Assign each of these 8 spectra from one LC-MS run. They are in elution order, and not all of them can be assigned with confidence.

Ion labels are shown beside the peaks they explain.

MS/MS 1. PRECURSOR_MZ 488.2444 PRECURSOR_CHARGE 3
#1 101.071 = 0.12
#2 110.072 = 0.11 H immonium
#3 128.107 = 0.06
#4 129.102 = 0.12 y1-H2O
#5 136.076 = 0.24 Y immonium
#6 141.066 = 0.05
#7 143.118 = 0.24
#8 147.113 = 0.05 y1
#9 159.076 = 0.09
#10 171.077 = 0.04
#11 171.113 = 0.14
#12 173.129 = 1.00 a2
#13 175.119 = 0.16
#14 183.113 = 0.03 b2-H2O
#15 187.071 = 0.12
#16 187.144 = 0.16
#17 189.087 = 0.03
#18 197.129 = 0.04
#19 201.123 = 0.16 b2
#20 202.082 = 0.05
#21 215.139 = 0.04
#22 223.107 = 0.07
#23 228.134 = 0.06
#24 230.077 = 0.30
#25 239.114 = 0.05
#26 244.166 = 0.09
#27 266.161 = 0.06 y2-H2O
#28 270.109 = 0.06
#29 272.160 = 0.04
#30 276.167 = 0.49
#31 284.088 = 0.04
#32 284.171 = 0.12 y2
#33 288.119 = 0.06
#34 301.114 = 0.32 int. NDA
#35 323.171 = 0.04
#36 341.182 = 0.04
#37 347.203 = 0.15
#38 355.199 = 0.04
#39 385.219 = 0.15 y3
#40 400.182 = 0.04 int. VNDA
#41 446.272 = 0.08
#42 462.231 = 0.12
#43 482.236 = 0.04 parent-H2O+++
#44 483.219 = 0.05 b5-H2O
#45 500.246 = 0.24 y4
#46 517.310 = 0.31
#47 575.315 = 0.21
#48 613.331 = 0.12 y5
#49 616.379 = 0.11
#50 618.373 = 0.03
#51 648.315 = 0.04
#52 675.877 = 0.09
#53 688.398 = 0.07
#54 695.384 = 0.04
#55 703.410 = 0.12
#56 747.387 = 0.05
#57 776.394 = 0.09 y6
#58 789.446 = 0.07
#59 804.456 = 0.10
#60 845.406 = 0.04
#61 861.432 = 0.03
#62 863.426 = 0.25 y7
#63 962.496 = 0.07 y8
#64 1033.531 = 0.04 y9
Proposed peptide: TVNDAVSYIN[Deamidated]THK [almost certain]
Mods: deamidation on N10; Theoretical neutral mass: 1461.7100 Da; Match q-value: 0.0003; Order taken from the database: T1-V2, N3-D4

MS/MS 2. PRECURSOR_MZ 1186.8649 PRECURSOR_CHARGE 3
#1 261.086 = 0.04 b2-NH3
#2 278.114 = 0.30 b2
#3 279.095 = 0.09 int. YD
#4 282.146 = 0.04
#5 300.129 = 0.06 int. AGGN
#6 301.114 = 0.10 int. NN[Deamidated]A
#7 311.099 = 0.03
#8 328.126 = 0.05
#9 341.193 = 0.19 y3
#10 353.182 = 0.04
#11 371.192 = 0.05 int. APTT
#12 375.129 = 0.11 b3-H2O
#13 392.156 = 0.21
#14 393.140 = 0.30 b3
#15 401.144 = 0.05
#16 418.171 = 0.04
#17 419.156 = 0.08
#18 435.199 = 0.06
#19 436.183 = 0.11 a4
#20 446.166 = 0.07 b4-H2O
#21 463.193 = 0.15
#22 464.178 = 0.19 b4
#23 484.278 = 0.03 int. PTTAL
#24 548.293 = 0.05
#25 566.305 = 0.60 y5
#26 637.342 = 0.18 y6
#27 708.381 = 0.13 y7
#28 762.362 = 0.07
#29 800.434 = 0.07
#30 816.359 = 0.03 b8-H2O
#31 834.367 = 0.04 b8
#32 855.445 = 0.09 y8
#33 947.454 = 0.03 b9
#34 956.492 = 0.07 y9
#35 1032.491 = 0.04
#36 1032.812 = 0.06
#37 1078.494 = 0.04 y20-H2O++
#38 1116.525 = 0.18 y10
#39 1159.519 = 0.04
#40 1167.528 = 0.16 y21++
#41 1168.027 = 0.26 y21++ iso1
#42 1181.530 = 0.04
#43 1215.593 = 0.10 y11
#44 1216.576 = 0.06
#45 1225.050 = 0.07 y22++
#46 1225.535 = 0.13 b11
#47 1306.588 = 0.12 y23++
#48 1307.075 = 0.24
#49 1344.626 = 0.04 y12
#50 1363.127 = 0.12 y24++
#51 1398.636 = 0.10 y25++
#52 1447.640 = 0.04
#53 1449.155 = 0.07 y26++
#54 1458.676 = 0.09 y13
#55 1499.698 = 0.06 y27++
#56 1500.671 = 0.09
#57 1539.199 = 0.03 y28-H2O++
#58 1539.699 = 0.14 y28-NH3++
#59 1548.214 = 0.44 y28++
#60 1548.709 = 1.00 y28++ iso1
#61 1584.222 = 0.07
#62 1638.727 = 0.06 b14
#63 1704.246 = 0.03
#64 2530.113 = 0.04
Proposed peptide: YNN[Deamidated]APTTALYDC[Carbamidomethyl]RPYAGGNNEVC[Carbamidomethyl]TFAAPQHGK [less likely]

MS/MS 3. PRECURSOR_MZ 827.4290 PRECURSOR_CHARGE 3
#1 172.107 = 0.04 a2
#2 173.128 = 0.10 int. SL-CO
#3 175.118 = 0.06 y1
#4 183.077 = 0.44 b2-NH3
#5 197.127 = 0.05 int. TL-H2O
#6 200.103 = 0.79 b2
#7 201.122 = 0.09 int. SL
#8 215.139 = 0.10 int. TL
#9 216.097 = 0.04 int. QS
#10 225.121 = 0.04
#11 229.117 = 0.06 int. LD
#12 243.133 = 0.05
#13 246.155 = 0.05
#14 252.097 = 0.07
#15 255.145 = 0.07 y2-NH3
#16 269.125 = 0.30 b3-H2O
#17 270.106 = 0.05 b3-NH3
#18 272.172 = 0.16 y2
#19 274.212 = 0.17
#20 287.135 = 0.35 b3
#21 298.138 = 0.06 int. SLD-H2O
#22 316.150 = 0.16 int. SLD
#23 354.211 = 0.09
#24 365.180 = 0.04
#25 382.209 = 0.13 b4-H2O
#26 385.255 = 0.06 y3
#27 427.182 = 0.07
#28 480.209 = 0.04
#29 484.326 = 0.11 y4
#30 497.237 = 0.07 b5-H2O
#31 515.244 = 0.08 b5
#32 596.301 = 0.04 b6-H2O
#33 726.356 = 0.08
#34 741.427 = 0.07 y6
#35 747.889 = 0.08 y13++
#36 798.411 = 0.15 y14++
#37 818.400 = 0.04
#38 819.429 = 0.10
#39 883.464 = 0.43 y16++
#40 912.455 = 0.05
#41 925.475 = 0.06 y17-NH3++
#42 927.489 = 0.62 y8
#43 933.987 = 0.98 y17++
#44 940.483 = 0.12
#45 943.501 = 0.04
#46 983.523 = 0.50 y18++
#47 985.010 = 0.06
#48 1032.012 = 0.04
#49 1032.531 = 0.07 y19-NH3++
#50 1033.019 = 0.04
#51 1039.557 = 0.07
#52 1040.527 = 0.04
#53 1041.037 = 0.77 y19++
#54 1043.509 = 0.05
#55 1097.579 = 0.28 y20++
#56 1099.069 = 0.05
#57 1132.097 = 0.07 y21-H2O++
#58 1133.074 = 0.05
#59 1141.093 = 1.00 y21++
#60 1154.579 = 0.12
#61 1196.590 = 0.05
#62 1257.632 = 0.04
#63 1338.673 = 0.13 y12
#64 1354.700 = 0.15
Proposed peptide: AQSLDVTLGTRPAQN[Deamidated]GEQEVLPR [almost certain]
Mods: deamidation on N15; Theoretical neutral mass: 2479.2667 Da; Order taken from the database: A1-Q2, L8-G9, P12-N15, G16-E17, Q18-E19

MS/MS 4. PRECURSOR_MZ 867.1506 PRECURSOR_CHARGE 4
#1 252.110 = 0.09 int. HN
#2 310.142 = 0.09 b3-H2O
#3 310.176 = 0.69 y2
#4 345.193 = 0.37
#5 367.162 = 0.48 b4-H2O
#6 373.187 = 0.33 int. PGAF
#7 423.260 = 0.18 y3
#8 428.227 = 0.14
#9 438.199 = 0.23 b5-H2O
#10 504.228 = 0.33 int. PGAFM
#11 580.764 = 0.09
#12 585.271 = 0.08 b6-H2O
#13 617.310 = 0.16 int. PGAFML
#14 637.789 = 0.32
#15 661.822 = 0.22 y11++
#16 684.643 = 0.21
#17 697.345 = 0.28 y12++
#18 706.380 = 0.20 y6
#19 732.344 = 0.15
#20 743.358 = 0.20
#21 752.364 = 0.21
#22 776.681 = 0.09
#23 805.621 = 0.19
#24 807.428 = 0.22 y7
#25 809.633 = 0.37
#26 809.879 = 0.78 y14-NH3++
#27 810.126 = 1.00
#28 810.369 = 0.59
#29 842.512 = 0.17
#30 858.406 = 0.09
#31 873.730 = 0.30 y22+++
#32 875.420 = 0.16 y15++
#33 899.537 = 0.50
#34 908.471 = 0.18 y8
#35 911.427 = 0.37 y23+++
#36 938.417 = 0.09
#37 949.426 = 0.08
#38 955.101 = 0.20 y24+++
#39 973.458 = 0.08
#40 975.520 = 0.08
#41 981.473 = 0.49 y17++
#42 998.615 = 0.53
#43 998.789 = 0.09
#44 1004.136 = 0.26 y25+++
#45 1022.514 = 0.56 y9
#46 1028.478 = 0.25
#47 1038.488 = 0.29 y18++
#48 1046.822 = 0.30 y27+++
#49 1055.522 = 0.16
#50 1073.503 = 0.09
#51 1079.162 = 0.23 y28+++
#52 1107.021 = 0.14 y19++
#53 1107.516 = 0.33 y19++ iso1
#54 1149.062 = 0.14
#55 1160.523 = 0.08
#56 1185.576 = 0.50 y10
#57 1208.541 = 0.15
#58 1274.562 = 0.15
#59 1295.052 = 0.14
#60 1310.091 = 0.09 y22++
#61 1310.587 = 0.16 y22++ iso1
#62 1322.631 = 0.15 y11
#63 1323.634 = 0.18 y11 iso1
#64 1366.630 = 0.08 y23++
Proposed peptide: ETPGAFMLN[Deamidated]QYHNPDNIEAHYNTTGPEIYK [more likely than not]; else ETPGAFMLNQYHNPDNIEAHYNTTGPEIYK selected as M+1 [less likely]; else ETPGAFMLNQYHN[Deamidated]PDNIEAHYNTTGPEIYK [less likely]

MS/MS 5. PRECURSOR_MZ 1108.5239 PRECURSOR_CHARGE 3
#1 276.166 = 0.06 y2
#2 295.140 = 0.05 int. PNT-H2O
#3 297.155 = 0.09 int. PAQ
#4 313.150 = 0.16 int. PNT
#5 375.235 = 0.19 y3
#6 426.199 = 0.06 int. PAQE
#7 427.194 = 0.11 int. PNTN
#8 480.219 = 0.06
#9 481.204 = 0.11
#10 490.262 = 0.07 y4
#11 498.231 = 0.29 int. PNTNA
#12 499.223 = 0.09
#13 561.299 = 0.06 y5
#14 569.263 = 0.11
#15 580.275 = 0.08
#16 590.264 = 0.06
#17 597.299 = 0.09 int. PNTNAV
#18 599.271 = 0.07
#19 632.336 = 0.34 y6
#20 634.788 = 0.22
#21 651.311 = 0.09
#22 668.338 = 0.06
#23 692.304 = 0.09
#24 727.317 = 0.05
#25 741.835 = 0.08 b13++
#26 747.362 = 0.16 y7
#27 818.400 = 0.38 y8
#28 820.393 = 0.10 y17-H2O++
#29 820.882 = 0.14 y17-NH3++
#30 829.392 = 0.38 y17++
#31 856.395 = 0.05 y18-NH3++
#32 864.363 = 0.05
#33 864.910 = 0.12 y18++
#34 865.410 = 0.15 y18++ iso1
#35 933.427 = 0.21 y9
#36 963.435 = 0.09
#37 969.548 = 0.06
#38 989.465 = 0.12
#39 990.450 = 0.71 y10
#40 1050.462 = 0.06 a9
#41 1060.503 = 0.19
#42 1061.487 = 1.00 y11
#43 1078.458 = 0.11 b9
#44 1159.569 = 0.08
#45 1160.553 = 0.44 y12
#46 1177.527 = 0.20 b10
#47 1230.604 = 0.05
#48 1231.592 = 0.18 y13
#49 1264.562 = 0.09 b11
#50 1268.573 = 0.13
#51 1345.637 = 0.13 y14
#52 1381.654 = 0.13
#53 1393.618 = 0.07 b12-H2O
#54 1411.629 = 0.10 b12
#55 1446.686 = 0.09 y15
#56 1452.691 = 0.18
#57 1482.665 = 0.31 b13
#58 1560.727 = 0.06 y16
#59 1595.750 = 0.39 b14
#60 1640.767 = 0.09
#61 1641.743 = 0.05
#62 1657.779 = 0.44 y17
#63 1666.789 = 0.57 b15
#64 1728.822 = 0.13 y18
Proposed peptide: DVPAQEWDHVSFAIAPNTNAVAGN[Deamidated]ADAADVTR [almost certain]
Mods: deamidation on N24; Theoretical neutral mass: 3322.5491 Da; Order taken from the database: D1-H9, T31-R32

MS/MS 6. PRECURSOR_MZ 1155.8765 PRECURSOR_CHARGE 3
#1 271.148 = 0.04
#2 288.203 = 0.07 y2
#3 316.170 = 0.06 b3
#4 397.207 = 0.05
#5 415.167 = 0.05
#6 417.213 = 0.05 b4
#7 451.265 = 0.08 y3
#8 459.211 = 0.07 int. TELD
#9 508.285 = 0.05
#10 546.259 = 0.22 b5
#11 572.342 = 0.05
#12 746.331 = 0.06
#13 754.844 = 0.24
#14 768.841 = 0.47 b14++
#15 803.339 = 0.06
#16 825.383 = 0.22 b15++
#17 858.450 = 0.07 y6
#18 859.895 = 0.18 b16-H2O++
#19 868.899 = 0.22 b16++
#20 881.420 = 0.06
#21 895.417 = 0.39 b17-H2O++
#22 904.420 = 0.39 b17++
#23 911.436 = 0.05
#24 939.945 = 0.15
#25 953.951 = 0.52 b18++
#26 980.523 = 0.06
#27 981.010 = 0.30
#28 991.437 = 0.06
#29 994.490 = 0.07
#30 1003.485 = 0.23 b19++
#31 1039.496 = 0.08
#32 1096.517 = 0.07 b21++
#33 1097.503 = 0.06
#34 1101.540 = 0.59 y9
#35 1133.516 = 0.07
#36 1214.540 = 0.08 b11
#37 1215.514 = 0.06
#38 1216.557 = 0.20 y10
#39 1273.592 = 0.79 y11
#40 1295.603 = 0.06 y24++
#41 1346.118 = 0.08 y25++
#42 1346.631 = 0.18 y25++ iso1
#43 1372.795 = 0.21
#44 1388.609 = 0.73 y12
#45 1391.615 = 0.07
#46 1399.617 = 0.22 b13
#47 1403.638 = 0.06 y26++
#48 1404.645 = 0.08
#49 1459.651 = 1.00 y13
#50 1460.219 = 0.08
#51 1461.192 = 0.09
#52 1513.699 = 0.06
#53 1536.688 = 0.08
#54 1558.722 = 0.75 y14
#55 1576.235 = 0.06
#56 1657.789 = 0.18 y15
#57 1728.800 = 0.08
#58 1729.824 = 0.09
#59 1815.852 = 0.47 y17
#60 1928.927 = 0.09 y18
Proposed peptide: IAMTELDTSHDGQHISAVVAN[Deamidated]GDGGEYMLYLR selected as M+1 [highly likely]
Mods: deamidation on N21; Theoretical neutral mass: 3463.6024 Da; Order taken from the database: I1-M3, S9-D11, G12-Q13, G24-E26, Y27-L29, L31-R32

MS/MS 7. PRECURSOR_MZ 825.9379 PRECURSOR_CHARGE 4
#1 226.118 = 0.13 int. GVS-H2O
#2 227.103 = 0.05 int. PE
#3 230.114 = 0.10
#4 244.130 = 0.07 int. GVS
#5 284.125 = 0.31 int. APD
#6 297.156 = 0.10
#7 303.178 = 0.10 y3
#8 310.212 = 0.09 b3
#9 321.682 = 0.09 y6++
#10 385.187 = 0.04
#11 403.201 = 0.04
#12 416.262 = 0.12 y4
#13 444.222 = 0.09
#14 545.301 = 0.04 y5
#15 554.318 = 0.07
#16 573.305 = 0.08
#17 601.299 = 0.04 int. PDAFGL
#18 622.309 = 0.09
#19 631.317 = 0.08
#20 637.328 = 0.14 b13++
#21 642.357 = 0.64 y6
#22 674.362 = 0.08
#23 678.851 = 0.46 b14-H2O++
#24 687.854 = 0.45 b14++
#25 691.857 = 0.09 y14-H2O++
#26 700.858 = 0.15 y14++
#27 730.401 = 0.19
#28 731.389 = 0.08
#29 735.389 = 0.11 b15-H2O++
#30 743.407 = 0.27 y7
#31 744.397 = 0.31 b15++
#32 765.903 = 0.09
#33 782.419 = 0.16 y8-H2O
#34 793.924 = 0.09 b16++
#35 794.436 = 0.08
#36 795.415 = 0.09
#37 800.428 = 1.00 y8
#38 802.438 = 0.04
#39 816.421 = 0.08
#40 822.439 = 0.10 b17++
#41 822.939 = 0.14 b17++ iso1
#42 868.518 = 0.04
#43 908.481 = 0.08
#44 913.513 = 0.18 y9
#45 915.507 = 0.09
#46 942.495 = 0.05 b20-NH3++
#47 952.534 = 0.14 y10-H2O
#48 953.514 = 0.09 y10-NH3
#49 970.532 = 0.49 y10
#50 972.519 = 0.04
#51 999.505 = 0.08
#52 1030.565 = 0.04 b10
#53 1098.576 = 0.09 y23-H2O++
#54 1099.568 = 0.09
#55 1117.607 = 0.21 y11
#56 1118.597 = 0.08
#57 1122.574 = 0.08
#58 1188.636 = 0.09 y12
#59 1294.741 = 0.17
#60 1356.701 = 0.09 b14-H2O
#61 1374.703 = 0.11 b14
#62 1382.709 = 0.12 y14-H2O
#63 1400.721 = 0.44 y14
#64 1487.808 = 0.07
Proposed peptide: LPVIIHQGGN[Deamidated]GADTLVGVSAPDAFGLGTPELGAR [almost certain]
Mods: deamidation on N10; Theoretical neutral mass: 3299.7150 Da; Order taken from the database: L1-V3, I4-N10, G11-D13, V18-A20, P21-D22, G32-R34

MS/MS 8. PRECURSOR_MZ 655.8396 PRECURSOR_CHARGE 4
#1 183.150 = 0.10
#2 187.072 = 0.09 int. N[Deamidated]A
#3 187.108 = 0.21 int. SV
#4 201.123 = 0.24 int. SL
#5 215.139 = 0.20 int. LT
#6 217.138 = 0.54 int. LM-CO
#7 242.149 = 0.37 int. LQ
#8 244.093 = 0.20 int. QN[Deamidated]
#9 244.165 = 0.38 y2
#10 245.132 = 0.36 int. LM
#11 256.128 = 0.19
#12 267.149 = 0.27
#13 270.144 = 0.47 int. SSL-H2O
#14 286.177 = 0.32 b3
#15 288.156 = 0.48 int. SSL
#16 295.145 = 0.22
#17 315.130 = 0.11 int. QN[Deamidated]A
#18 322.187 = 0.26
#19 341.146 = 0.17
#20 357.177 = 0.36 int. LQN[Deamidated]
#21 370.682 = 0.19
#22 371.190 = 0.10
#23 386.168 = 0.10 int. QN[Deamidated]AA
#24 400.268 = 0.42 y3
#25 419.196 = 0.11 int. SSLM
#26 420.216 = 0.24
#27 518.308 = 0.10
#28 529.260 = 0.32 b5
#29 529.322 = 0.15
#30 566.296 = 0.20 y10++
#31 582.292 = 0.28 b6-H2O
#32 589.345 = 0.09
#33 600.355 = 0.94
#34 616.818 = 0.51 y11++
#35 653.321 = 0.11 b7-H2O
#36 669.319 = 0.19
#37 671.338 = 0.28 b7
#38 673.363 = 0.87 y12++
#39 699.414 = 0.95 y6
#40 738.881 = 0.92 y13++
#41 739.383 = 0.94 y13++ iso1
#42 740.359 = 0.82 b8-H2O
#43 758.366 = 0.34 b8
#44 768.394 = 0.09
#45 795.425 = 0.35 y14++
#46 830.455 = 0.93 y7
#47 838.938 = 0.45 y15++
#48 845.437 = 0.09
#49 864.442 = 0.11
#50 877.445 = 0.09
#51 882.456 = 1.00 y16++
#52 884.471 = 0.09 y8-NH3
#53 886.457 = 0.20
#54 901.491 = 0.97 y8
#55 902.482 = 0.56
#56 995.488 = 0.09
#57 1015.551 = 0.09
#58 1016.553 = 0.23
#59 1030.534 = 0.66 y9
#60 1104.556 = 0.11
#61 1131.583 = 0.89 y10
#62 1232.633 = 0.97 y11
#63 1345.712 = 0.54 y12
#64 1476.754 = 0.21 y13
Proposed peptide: TALQN[Deamidated]AASVSSLMLTTEAMVAERPK [highly likely]
Mods: deamidation on N5; Theoretical neutral mass: 2619.3248 Da; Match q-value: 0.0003; Order taken from the database: T1-L3, Q4-N5, V20-E22, P24-K25

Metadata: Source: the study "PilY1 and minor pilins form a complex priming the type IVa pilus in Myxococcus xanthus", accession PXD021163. The sample was taken from Myxococcus xanthus DK 1622. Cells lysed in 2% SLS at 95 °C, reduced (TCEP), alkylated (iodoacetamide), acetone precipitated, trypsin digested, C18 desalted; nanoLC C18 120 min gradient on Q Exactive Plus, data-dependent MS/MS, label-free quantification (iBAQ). Recorded for this sample: strain: DK1622 derivative. The protease here was trypsin.